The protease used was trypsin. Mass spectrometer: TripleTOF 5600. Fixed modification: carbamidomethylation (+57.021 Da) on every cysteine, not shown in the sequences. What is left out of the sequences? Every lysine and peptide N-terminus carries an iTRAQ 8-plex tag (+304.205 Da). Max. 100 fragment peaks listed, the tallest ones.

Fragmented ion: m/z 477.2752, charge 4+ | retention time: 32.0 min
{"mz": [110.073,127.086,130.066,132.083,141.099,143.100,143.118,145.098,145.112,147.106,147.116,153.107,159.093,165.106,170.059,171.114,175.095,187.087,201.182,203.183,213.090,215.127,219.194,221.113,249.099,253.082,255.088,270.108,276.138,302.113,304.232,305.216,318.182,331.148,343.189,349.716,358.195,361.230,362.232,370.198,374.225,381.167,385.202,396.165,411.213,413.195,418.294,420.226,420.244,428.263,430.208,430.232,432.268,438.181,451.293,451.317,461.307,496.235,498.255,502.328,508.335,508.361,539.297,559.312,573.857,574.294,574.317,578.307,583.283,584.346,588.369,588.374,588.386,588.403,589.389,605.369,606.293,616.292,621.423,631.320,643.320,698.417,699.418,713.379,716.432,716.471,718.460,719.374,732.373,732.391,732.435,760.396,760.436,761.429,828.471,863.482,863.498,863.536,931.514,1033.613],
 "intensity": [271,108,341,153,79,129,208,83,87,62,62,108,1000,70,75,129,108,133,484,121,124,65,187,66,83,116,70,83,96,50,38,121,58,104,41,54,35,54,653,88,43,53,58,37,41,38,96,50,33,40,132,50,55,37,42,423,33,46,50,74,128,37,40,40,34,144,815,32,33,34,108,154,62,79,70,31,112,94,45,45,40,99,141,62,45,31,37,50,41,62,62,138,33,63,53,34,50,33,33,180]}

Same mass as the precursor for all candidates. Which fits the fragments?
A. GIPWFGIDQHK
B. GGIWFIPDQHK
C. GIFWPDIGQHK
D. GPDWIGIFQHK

D
b and y ions matched in the spectrum: 4 for A, 4 for B, 4 for C and 9 for D.

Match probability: 0.99
Annotation:
110.073	H immonium
159.093	W immonium
318.182	int GIF
362.232	b1
413.195	int FQH
451.317	y1
573.857	y7++
574.317	b3
588.374	y2
699.418	y3-NH3
716.432	y3
719.374	b10-H2O++
732.391	a4
760.396	b4
863.498	y4
1033.613	y6